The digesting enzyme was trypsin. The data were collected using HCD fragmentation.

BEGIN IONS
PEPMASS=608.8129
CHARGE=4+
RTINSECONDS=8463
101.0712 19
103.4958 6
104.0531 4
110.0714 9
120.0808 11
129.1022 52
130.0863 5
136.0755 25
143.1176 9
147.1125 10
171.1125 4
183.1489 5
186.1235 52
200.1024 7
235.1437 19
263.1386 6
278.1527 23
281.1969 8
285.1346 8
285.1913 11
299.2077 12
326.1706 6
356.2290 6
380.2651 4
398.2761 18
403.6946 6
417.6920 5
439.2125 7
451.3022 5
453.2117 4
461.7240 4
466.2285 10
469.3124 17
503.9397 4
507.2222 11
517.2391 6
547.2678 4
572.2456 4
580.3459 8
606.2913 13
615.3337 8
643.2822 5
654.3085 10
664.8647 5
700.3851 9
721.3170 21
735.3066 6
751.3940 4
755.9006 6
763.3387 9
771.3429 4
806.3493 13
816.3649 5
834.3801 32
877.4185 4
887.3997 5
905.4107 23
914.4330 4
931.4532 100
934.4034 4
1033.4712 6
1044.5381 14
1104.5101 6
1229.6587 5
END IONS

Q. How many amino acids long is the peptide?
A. 22 residues.

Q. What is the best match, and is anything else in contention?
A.
1. VYFHTDAAQAVGKIPLDVNDMK | 99%

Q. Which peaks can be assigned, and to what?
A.
147.11  y1
278.15  y2
507.22  y4
606.29  y5
721.32  y6
931.45  y8
466.23  y8++
1044.54  y9
1229.66  y11
615.33  y11++
664.86  y12++
700.39  y13++
263.14  b2
547.27  b4
763.34  b6
834.38  b7
417.69  b7++
905.41  b8
453.21  b8++
1033.47  b9
517.24  b9++
1104.51  b10
751.39  b14++
129.10  y1-H2O
130.09  y1-NH3
914.43  y8-NH3
755.90  y14-NH3++
816.36  b7-H2O
887.40  b8-H2O
235.14  a2
877.42  a8
143.12  int. AV-CO
171.11  int. AV
186.12  int. GK
200.10  int. AQ
285.13  int. FH
285.19  int. VGK
299.21  int. GKI
326.17  int. PLD
356.23  int. AVGK
398.28  int. VGKI
654.31  int. PLDVND
101.07  Q immonium
104.05  M immonium
110.07  H immonium
120.08  F immonium
136.08  Y immonium